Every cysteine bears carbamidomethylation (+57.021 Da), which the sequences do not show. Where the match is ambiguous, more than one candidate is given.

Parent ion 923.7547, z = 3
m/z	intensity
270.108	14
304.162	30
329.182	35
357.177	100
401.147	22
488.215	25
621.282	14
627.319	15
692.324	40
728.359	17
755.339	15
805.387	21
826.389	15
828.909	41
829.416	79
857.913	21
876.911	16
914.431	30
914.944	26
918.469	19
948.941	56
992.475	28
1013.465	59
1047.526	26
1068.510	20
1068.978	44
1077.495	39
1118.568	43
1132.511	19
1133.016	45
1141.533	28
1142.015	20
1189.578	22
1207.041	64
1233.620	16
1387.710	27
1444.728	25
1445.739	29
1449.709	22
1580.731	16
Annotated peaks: 329.182 = a4, 357.177 = b4, 488.215 = b5, 627.319 = y5, 728.359 = y6, 826.389 = y14^2, 829.416 = y7, 876.911 = y15^2, 948.941 = y17^2, 992.475 = y8, 1013.465 = y18^2, 1068.978 = y19-NH3^2, 1077.495 = y19^2, 1132.511 = y20-H2O^2, 1133.016 = y20-NH3^2, 1141.533 = y20^2, 1207.041 = y21^2, 1233.620 = y10, 1449.709 = y12, 1580.731 = y13
Peptide: (ac)-GSGIMQQEGSTAMTDQLYTTHDISR
How sure: confident
Formula: C113H181N33O44S2 | Calculated monoisotopic mass: 2768.2382 Da | Precursor mass error: +1.5 ppm | Matched intensity: 59% | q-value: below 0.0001 | Protein's organism: Myxococcus xanthus | Measured neutral mass: 2768.242 Da | Residues the ladder does not order: G1-I4, G9-S10, T14-D15, Q16-L17, H21-R25

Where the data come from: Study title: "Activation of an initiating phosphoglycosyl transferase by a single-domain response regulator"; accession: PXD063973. Sample species: Myxococcus xanthus DK 1622. Sample details: strain: DK1622 background; material: cells. The sample was digested using trypsin. The mass spectrometer used was Orbitrap Exploris 480, with HCD as the fragmentation method.